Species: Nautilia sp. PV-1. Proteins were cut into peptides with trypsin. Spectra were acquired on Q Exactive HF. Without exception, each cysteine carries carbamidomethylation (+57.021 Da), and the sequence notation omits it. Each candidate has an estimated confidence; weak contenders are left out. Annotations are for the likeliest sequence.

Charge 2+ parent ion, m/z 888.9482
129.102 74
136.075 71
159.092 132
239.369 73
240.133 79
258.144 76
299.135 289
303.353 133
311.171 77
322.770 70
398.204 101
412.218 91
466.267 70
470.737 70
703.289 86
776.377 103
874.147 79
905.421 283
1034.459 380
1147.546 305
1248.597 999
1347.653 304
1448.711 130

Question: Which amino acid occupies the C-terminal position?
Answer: Arginine (R).

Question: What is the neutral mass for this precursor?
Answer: 1775.882 Da, from (m/z − 1.00728) × 2.

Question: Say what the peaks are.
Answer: y6 (776.377), y7 (905.421), y8 (1034.459), y9 (1147.546), y10 (1248.597), y11 (1347.653), y12 (1448.711), b3 (258.144), b3-18 (240.133), b4-18 (311.171), b5-18 (412.218)

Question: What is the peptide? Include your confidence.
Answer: IGSATVTLEEIEETER (99%)

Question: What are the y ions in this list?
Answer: y6, y7, y8, y9, y10, y11 and y12.